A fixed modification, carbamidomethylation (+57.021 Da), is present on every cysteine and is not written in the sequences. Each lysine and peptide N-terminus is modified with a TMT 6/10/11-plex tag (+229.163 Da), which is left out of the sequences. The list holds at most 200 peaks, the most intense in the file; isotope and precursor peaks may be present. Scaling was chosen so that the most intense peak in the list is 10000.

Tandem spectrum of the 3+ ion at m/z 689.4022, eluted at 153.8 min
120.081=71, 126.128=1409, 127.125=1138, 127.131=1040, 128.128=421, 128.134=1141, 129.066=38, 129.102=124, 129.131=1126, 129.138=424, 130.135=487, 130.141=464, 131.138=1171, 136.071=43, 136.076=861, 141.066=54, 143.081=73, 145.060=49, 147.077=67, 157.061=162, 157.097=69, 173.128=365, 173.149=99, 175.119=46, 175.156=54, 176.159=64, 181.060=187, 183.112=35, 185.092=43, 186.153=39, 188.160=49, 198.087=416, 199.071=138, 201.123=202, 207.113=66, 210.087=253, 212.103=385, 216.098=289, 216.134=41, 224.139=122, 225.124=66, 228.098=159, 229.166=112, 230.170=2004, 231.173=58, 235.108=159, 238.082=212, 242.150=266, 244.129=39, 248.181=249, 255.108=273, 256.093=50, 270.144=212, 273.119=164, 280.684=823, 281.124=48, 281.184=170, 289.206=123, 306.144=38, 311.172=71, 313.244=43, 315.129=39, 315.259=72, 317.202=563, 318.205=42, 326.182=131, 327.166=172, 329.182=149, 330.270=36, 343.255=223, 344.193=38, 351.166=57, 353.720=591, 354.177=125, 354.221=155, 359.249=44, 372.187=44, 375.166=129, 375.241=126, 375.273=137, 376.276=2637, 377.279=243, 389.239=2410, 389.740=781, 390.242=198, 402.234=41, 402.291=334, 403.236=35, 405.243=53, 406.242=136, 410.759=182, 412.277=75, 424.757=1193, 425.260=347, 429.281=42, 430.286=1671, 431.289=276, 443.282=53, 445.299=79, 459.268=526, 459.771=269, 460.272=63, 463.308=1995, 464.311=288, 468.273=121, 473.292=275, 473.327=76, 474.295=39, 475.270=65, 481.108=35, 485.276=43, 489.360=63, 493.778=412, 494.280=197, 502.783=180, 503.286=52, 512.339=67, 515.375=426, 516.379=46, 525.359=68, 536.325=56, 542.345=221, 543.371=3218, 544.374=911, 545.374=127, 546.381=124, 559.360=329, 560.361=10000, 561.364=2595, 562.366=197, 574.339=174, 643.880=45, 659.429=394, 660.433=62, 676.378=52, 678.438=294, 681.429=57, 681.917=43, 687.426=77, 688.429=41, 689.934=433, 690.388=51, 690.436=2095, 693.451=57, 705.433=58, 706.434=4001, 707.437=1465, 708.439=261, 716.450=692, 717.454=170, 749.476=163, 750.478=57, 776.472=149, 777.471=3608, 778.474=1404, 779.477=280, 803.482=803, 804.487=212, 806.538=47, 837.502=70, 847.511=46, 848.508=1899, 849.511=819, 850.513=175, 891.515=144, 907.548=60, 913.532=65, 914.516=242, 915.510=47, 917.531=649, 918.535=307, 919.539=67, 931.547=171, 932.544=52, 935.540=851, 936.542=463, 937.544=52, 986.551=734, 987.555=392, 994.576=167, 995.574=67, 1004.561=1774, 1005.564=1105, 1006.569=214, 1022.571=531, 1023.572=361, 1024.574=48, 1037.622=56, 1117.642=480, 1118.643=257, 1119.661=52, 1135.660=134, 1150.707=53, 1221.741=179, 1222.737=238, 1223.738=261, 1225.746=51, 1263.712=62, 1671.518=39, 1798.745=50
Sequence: SLIYAASSLQSGVPSK (99%)
Elemental formula: C87[13C]8H158N20[15N]2O28
Calculated monoisotopic mass: 2065.1825 Da
Matched intensity: 78%
Bonds covered: 15 of 15
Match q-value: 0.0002
Source protein: Immunoglobulin kappa variable 1-16 (IGKV1-16, P04430)
Observed mass: 2065.185 Da
Matched peaks: 560.36 y3+, 706.43 b4+, 777.47 b5+, 543.37 b3+, 376.28 y1+, 561.36 y3+ iso1, 230.17 tag ion, 463.31 y2+, 848.51 b6+, 1004.56 b8-H2O+, 430.29 b2+, 707.44 b4+ iso1, 126.13 reporter ion, 778.47 b5+ iso1, 131.14 reporter ion, 128.13 reporter ion, 127.13 reporter ion, 129.13 reporter ion, 1005.56 b8-H2O+ iso1, 127.13 reporter ion, 544.37 b3+ iso1, 136.08 imm(Y), 935.54 b7+, 280.68 y3++, 849.51 b6+ iso1, 803.48 y6+, 716.45 y5+, 917.53 b7-H2O+, 317.20 b1+, 1022.57 b8+, 130.14 reporter ion, 1117.64 b9-H2O+, 130.14 reporter ion, 936.54 b7+ iso1, 515.38 a3+, 129.14 reporter ion, 128.13 reporter ion, 198.09 internal QS-H2O, 659.43 y4+, 173.13 internal SL-CO, 1023.57 b8+ iso1, 402.29 a2+, 918.54 b7-H2O+ iso1, 678.44 a4+, 216.10 internal QS, 464.31 y2+ iso1, 779.48 b5+ iso2, 431.29 b2+ iso1, 255.11 internal QSG-H2O, 242.15 internal LQ, 708.44 b4+ iso2, 1118.64 b9-H2O+ iso1, 377.28 y1+ iso1, 914.52 y7-NH3+, 542.35 y3-H2O+, 1006.57 b8-H2O+ iso2, 804.49 y6+ iso1, 201.12 internal SL, 390.24 internal LIY, 562.37 y3+ iso2, 850.51 b6+ iso2, 931.55 y7+, 717.45 y5+ iso1, 281.18 y3++ iso1, 994.58 a8+, 273.12 internal QSG, 749.48 a5+, 235.11 internal YA, 329.18 internal SLQ, 1135.66 b9+, 545.37 b3+ iso2, 129.10 internal GV-CO, 289.21 a1+, 445.30 y2-H2O+, 412.28 b2-H2O+, 143.08 internal AA, 311.17 internal SLQ-H2O, 157.10 internal GV, 525.36 b3-H2O+, 995.57 a8+ iso1, 919.54 b7-H2O+ iso2, 207.11 internal YA-CO, 913.53 y7-H2O+, 1263.71 b10+, 660.43 y4+ iso1, 907.55 a7+, 231.17 tag ion iso1, 750.48 a5+ iso1, 932.54 y7+ iso1, 937.54 b7+ iso2, 145.06 internal SG, 1024.57 b8+ iso2, 516.38 a3+ iso1, 359.25 y1-NH3+, 372.19 internal QSGV, 185.09 internal PS, 318.21 b1+ iso1, 244.13 internal SGV, 306.14 internal YAA, 183.11 internal SL-H2O

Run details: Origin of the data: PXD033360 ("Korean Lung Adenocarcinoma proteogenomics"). Sample source (organism): Homo sapiens. Sample conditions: material: lung tissue; clinical group: never-smoker lung adenocarcinoma without EGFR or ALK alteration; extract: tryptic peptides, high-pH reversed-phase fraction, global proteome; fraction: 4. Digest: trypsin. Instrument: Q Exactive (fragmentation by HCD).